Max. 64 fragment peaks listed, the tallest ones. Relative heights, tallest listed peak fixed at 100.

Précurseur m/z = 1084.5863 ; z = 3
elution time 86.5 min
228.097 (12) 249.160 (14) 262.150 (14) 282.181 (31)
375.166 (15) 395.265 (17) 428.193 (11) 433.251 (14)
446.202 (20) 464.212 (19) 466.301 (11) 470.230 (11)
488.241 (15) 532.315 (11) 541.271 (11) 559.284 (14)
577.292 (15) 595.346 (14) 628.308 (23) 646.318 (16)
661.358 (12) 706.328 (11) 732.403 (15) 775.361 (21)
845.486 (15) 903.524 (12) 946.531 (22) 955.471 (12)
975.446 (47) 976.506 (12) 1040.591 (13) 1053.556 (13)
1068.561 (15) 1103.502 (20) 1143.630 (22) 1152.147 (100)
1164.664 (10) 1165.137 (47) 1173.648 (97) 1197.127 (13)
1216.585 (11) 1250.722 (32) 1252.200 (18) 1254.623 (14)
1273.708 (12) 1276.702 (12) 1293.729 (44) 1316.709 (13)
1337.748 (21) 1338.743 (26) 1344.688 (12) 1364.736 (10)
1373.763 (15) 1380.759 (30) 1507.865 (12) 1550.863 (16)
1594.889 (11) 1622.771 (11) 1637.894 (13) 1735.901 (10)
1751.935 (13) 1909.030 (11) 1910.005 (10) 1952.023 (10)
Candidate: AFSSALESIPLALAENSGLSPIHTLAEVK[+43.0058]SR - 0.90
Modified residues: carbamylation on K29 | Elemental formula: C143H235N39O47 | Calculated monoisotopic mass: 3250.7198 Da | Precursor mass error: +5.3 ppm | Explained intensity: 50% | Bond coverage: 18 of 30 | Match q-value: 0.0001 | Source protein: T-complex protein 1 subunit epsilon (DPMN_078867, A0A9D3YRZ6) | Position in protein: 450-480 | Precursor neutral mass: 3250.737 Da | Order not fixed by the main ion series: A1-A5, S8-I9, P10-L11, A12-L13, A14-E15, G18-L19, P21-H23, S30-R31
Matched peaks: {"1173.648": "y22++", "1165.137": "y22-NH3++", "1293.729": "y11", "282.181": "int PLA", "1380.759": "y12", "946.531": "y8", "775.361": "b8-H2O", "446.202": "b5-H2O", "464.212": "b5", "395.265": "int IPLA", "1550.863": "y14", "732.403": "y6", "577.292": "b6", "845.486": "y7", "375.166": "b4-H2O", "1068.561": "y20++", "262.150": "y2", "433.251": "y3", "559.284": "b6-H2O", "595.346": "int PLALAE", "1637.894": "y15", "1751.935": "y16", "661.358": "y5", "1273.708": "y24++", "1276.702": "y11-NH3", "976.506": "y18++", "466.301": "int PLALA", "532.315": "y4", "706.328": "b7", "1952.023": "y18"}

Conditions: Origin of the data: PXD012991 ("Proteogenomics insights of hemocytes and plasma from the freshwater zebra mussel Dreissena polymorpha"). The sample comes from Dreissena polymorpha. Proteolysis: trypsin. Which instrument? Q Exactive.